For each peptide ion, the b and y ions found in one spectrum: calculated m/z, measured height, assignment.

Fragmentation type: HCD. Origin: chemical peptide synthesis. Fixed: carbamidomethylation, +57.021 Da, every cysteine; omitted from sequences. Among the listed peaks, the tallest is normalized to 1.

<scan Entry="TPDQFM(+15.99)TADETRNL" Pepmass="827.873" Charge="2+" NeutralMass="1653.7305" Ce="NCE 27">
<mass>199.108 246.145 314.135 402.246 442.193 460.228 503.294 589.262 607.280 632.336 671.309 705.304 728.822 736.297 747.363 762.325 777.349 818.400 837.345 908.382 919.448 1023.409 1066.483 1152.451 1213.552 1253.499 1341.610 1409.600 1456.637 1553.690</mass>
<RelativeIntensity>0.244 0.061 0.333 0.171 0.534 0.045 0.447 0.322 0.061 0.404 0.069 0.156 0.068 0.184 0.512 0.211 1.000 0.543 0.053 0.057 0.833 0.116 0.616 0.066 0.578 0.018 0.165 0.017 0.252 0.019</RelativeIntensity>
<assignment>"b2" "y2" "b3" "y3" "b4" "y8²⁺" "y4" "b5" "y10²⁺" "y5" "y11²⁺" "b12²⁺" "y12²⁺" "b6" "y6" "b13²⁺" "y13²⁺" "y7" "b7" "b8" "y8" "b9" "y9" "b10" "y10" "b11" "y11" "b12" "y12" "y13"</assignment>
</scan>

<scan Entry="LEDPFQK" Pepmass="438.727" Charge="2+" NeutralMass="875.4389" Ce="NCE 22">
<mass>147.113 243.134 260.150 275.171 317.663 358.161 382.185 422.240 455.214 519.293 602.282 634.320 730.341 763.362</mass>
<RelativeIntensity>0.047 0.575 0.003 0.031 0.013 0.161 0.010 0.034 0.003 0.519 0.011 1.000 0.039 0.414</RelativeIntensity>
<assignment>"y1" "b2" "y4²⁺" "y2" "y5²⁺" "b3" "y6²⁺" "y3" "b4" "y4" "b5" "y5" "b6" "y6"</assignment>
</scan>

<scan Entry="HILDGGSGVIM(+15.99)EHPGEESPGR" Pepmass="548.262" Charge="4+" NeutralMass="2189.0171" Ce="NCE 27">
<mass>251.150 329.193 340.672 364.234 414.696 416.225 418.717 452.207 479.261 483.225 485.230 536.283 545.268 548.776 593.304 621.264 677.806 680.336 727.341 737.358 755.851 799.367 828.385 836.426</mass>
<RelativeIntensity>0.048 0.047 0.020 0.013 0.092 0.025 0.017 0.175 0.011 0.062 0.019 0.053 0.018 0.410 0.132 0.390 1.000 0.071 0.148 0.294 0.143 0.025 0.166 0.137</RelativeIntensity>
<assignment>"b2" "y3" "b7²⁺" "b3" "y8²⁺" "y4" "b9²⁺" "y12³⁺" "b4" "y9²⁺" "y13³⁺" "b5" "y5" "b11²⁺" "b6" "y11²⁺" "y12²⁺" "b7" "y13²⁺" "b8" "y14²⁺" "y15²⁺" "y8" "b9"</assignment>
</scan>

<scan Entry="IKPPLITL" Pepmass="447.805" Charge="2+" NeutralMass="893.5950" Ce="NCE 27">
<mass>132.102 233.150 242.186 275.192 331.734 339.239 346.234 382.257 436.292 549.376 556.370 653.423 662.460 763.508 781.518</mass>
<RelativeIntensity>0.184 0.493 0.166 0.010 0.010 0.005 0.011 0.015 0.018 0.132 0.038 1.000 0.171 0.086 0.095</RelativeIntensity>
<assignment>"y1" "y2" "b2" "b5²⁺" "b6²⁺" "b3" "y3" "b7²⁺" "b4" "b5" "y5" "y6" "b6" "b7" "y7"</assignment>
</scan>

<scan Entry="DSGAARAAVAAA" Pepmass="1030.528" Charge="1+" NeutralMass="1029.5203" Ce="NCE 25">
<mass>331.125 558.263 629.300 799.406 828.469 870.443 915.501 941.480</mass>
<RelativeIntensity>0.014 0.068 0.019 0.049 0.018 0.045 1.000 0.089</RelativeIntensity>
<assignment>"b4" "b6" "b7" "b9" "y10" "b10" "y11" "b11"</assignment>
</scan>

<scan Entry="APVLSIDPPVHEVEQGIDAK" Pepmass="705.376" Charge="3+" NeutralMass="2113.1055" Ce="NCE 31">
<mass>147.113 169.097 218.150 268.166 333.177 381.250 446.261 468.282 503.282 563.280 581.366 612.815 628.338 631.341 661.341 696.393 709.867 742.393 760.384 767.381 823.923 834.933 859.452 867.439 923.981 973.515 988.495 1022.042 1125.553 1224.622 1321.675 1418.727 1533.754</mass>
<RelativeIntensity>0.047 0.202 0.145 0.166 0.063 0.068 0.008 0.022 0.026 0.034 0.003 0.009 0.004 0.021 0.048 0.049 1.000 0.009 0.033 0.030 0.016 0.003 0.045 0.091 0.080 0.044 0.042 0.010 0.045 0.013 0.024 0.042 0.009</RelativeIntensity>
<assignment>"y1" "b2" "y2" "b3" "y3" "b4" "y4" "b5" "y5" "y10²⁺" "b6" "y11²⁺" "b12²⁺" "y6" "y12²⁺" "b7" "y13²⁺" "b14²⁺" "y7" "y14²⁺" "y15²⁺" "b16²⁺" "y8" "y16²⁺" "y17²⁺" "y18²⁺" "y9" "y19²⁺" "y10" "y11" "y12" "y13" "y14"</assignment>
</scan>

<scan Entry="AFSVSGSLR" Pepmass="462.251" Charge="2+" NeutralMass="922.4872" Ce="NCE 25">
<mass>175.119 219.113 260.148 288.203 306.145 309.682 353.198 375.235 405.213 426.732 432.257 492.245 519.289 549.267 618.357 705.389 852.457</mass>
<RelativeIntensity>0.015 0.296 0.002 0.007 0.123 0.006 0.014 0.016 0.011 0.042 0.151 0.010 0.617 0.002 0.218 1.000 0.012</RelativeIntensity>
<assignment>"y1" "b2" "y5²⁺" "y2" "b3" "y6²⁺" "y7²⁺" "y3" "b4" "y8²⁺" "y4" "b5" "y5" "b6" "y6" "y7" "y8"</assignment>
</scan>

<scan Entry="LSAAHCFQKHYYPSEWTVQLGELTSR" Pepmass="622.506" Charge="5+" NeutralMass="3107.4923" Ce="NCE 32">
<mass>175.119 201.123 238.645 262.151 272.160 343.198 363.199 388.219 452.248 476.283 480.257 502.903 535.254 605.325 607.279 640.287 645.346 662.347 669.305 672.319 689.337 702.988 753.851 775.431 802.377 845.893 903.489 910.415 1002.558 1003.454 1053.978 1506.695</mass>
<RelativeIntensity>0.145 0.160 0.027 0.110 0.030 0.015 0.347 0.020 0.050 0.429 0.048 0.013 0.015 0.229 0.066 0.057 0.044 1.000 0.039 0.046 0.021 0.043 0.144 0.470 0.039 0.056 0.214 0.296 0.027 0.072 0.074 0.040</RelativeIntensity>
<assignment>"y1" "b2" "y4²⁺" "y2" "b3" "b4" "y3" "y7²⁺" "y8²⁺" "y4" "b5" "b12³⁺" "b13³⁺" "y5" "b15³⁺" "b6" "y11²⁺" "y6" "b16³⁺" "b11²⁺" "y17³⁺" "b17³⁺" "b12²⁺" "y7" "b13²⁺" "b14²⁺" "y8" "b15²⁺" "y9" "b16²⁺" "b17²⁺" "b12"</assignment>
</scan>

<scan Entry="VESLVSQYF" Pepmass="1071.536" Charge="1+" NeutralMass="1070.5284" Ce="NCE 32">
<mass>166.086 229.118 316.150 329.150 429.234 528.303</mass>
<RelativeIntensity>0.276 0.584 1.000 0.743 0.789 0.268</RelativeIntensity>
<assignment>"y1" "b2" "b3" "y2" "b4" "b5"</assignment>
</scan>

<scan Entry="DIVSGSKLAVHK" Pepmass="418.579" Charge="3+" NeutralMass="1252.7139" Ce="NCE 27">
<mass>147.113 229.118 284.172 328.187 383.240 391.748 415.219 420.259 454.277 463.775 513.309 567.361 695.456 839.510 926.542</mass>
<RelativeIntensity>0.079 0.174 0.036 0.018 0.011 0.012 0.008 0.079 0.029 0.447 1.000 0.031 0.013 0.031 0.020</RelativeIntensity>
<assignment>"y1" "b2" "y2" "b3" "y3" "y7²⁺" "b4" "y8²⁺" "y4" "y9²⁺" "y10²⁺" "y5" "y6" "y8" "y9"</assignment>
</scan>

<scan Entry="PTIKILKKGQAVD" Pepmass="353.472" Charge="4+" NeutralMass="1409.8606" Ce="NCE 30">
<mass>134.045 199.108 277.189 312.192 333.731 393.592 397.779 440.287 461.826 553.371 554.366 589.885 666.455</mass>
<RelativeIntensity>1.000 0.243 0.041 0.058 0.023 0.141 0.058 0.133 0.054 0.084 0.091 0.141 0.068</RelativeIntensity>
<assignment>"y1" "b2" "b5²⁺" "b3" "b6²⁺" "b11³⁺" "b7²⁺" "b4" "b8²⁺" "b5" "b10²⁺" "b11²⁺" "b6"</assignment>
</scan>